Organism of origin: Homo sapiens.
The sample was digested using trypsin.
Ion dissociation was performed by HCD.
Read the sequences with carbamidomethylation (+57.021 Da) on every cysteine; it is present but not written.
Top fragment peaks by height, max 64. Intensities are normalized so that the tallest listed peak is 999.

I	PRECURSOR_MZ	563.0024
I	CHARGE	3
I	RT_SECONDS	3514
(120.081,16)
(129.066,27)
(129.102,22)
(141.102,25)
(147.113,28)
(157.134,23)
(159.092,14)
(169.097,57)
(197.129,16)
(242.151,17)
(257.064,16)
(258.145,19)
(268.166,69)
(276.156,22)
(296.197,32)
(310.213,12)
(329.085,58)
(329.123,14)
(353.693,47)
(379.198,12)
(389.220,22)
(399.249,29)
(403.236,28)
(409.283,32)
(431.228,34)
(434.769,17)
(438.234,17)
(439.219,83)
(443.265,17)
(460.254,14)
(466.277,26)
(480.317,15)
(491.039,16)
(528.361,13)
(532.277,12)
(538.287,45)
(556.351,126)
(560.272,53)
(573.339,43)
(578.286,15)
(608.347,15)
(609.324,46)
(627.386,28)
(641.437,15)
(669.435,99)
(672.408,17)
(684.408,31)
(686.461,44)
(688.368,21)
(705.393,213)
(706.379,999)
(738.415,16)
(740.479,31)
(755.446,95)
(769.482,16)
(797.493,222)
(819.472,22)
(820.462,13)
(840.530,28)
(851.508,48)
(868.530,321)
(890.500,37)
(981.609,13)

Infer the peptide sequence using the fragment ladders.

Charge 3+ and m/z 563.0024 put the neutral mass of the precursor at 1685.985 Da.

y series, C-terminal residue first, counted from water plus a proton (19.018):
y1 147.113: +128.095 = K
y2 276.156: +129.043 = maybe E
y3 439.219: +163.063 = Y
y4 538.287: +99.068 = V
y5 609.324: +71.037 = A
y6 706.379: +97.055 = P
y8 890.500: +184.121 = a gap that fits A + L/I (order open)
From the last y ion to the whole peptide (MH+): 796.49 = a stretch that the mass alone does not identify

Take a proton (1.007) as the start and read the b series from the N-terminus:
b? 310.213: +309.206 = a stretch that the mass alone does not identify
b? 409.283: +99.070 = V
b? 556.351: +147.068 = F
b? 669.435: +113.084 = L/I
b? 797.493: +128.058 = Q
b? 868.530: +71.037 = A
b? 981.609: +113.079 = L/I

Sequence with mass gaps: (309.206 Da)VFLQALPAVY(129.043 Da)K. I and L are not distinguished.

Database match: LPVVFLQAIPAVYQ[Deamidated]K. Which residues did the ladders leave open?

LPV accounts for the 309.206 gap (calc. 309.205).
Q[Deamidated] accounts for the 129.043 gap (calc. 129.043).
Whole peptide: calculated 1685.976 Da, measured 1685.985.

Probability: 99%
Peak assignments: [(120.081, "imm(F)"), (129.102, "y1-H2O"), (141.102, "int PA-CO"), (147.113, "y1"), (169.097, "int PA"), (197.129, "int PV"), (242.151, "int LQ"), (258.145, "y2-H2O"), (268.166, "int PAV"), (276.156, "y2"), (296.197, "int PVV"), (310.213, "b3"), (353.693, "y6++"), (389.220, "int FLQ"), (409.283, "b4"), (431.228, "int PAVY"), (439.219, "y3"), (443.265, "int PVVF"), (460.254, "int FLQA"), (538.287, "y4"), (556.351, "b5"), (560.272, "int PAVYQ[Deamidated]"), (609.324, "y5"), (641.437, "a6"), (669.435, "b6"), (684.408, "int PVVFLQ"), (706.379, "y6"), (797.493, "b7"), (840.530, "a8"), (851.508, "b8-NH3"), (868.530, "b8"), (890.500, "y8"), (981.609, "b9")]